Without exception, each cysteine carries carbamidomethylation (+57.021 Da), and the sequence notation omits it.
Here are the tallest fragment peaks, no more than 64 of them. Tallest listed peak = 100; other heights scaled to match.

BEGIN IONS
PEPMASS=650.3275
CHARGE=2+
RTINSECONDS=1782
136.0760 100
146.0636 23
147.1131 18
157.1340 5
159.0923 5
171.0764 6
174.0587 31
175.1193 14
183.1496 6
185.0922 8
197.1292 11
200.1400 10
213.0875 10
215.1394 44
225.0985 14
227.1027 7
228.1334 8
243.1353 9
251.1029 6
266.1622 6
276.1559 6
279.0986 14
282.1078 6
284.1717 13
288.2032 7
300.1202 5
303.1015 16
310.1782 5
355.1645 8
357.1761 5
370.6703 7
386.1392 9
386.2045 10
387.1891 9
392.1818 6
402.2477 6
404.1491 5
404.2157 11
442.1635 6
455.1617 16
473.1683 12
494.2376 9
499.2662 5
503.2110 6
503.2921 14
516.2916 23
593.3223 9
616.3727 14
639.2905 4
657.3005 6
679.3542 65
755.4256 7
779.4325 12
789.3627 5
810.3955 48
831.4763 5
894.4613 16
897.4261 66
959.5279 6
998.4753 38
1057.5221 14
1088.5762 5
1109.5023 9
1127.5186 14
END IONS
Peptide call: ELYDYLVQEK
Est. probability: 99%
Molecular formula: C60H90N12O20
Bond coverage: 8 of 9
Fragment assignments: [(136.08, "imm Y"), (215.14, "a2"), (147.11, "y1"), (894.46, "y7"), (503.29, "y4"), (1057.52, "y8"), (616.37, "y5"), (779.43, "y6"), (404.22, "y3"), (386.20, "y3-H2O"), (387.19, "y3-NH3"), (243.14, "b2"), (442.16, "internal YDY"), (392.18, "internal LYD"), (503.21, "b4-H2O"), (276.16, "y2"), (357.18, "internal VQE")]

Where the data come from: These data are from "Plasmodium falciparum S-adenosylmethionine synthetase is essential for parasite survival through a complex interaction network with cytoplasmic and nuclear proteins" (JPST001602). Sample conditions: organism: Plasmodium falciparum; strain: NF54; extract: streptavidin pull-down of biotinylated proteins; method: nanoLC-MS/MS Orbitrap Exploris 480 DDA positive mode. Enzyme: trypsin. Peptides were fragmented with HCD.